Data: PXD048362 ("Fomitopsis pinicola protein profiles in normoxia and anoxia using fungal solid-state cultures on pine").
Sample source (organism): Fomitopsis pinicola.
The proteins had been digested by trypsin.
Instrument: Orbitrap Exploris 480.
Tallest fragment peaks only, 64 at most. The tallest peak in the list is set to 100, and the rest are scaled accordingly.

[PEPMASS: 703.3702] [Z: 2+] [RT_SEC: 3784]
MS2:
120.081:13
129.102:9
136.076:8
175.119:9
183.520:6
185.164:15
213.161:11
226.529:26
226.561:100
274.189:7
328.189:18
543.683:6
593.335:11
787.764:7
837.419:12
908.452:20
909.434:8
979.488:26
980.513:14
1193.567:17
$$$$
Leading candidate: VLDVAAEDAYALR - very high, 99%
Monoisotopic mass: 1404.7249 Da; Backbone bonds with an ion: 7 of 12; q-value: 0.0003; Neutral mass: 1404.726 Da
Matched peaks: Y immonium (136.076) | y1 (175.119) | a2 (185.164) | b2 (213.161) | b3 (328.189) | y5 (593.335) | y7 (837.419) | y8 (908.452) | y9 (979.488) | y11 (1193.567)